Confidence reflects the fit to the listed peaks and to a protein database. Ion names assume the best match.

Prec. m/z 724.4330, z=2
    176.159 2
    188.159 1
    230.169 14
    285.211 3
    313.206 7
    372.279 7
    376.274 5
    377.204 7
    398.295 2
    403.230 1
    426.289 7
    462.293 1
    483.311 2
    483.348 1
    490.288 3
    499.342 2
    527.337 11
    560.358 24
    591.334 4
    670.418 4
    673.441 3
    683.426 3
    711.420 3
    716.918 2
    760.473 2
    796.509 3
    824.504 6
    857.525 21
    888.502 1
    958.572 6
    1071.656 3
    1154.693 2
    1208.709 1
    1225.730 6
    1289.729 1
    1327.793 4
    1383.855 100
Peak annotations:
- 230.169: cleaved tag
- 376.274: y1
- 377.204: b1
- 426.289: b2-64
- 462.293: a2
- 490.288: b2
- 527.337: b3-64
- 560.358: y3
- 591.334: b3
- 673.441: y4
- 711.420: b5-64
- 760.473: y5
- 824.504: b6-64
- 857.525: y6
- 888.502: b6
- 958.572: y7
- 1071.656: y8
Candidate peptides: {"[TMT6plex]-M[Oxidation]ITPSLPSK[TMT6plex]": "confident, 99%"}
Precursor error: -0.5 ppm
Matched intensity: 44%
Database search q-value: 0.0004
Source protein: Kazal-like domain-containing protein (NEMVEDRAFT_v1g113718, A7SCV7)
Protein positions: 93-101
Precursor neutral mass: 1446.851 Da
Order taken from the database: P7-S8

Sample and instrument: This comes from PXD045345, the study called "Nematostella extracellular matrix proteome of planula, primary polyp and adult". Sample origin: Nematostella vectensis. Sample conditions: material: decellularized mesoglea (extracellular matrix). Proteins were subjected to digestion with trypsin. Instrument | Q Exactive.